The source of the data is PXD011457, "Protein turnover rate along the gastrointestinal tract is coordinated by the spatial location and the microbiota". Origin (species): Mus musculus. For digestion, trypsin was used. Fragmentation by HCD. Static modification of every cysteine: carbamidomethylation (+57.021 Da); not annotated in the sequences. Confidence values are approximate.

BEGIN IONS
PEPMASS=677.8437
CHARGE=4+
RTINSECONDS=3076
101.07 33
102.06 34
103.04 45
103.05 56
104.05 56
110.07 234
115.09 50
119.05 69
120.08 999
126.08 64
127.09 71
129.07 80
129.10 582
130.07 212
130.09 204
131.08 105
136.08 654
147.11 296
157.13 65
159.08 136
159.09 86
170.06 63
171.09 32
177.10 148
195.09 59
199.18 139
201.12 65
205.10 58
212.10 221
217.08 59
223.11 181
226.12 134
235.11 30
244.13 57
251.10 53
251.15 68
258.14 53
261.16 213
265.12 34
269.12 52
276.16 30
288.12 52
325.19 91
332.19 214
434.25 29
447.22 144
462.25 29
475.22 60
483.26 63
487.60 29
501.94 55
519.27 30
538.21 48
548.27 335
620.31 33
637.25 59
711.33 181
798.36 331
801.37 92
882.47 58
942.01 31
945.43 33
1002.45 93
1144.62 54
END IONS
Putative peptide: TGPNLHGLFGRKTGQAAGFSYTDANK
ID confidence: probable, 90%
Modifications: none; Precursor error: -0.4 ppm; Intensity explained: 78%; Cleavages seen: 12 of 25; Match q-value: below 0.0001; From protein: Cytochrome c, somatic (Cycs, P62897); Precursor neutral mass: 2707.346 Da; Stretches of unproven order: T1-G2, P3-L5, G7-A17
Peak assignments: y1+ +K (147.11); y2+ +N (261.16); y2++ (131.08); y3+ +A (332.19); y4+ +D (447.22); y5+ +T (548.27); y6+ +Y (711.33); y7+ +S (798.36); y8+ +F (945.43); y9+ +G (1002.45); b2+ +TG (159.08); b5+ +PNL (483.26); b6+ +H (620.31); b18++ (882.47); y1-H2O+ (129.10); y1-NH3+ (130.09); y2-NH3+ (244.13); internal AG (129.07); internal FG-CO (177.10); internal HG (195.09); internal FG (205.10); internal PN (212.10); internal TD (217.08); internal SY-CO (223.11); internal FS (235.11); internal SY (251.10); internal LH (251.15); internal YT (265.12); internal GPN (269.12); internal TDA (288.12); internal PNL (325.19); internal PNLH (462.25); internal PNLHG (519.27); imm(Q) (101.07); imm(H) (110.07); imm(F) (120.08); imm(Y) (136.08)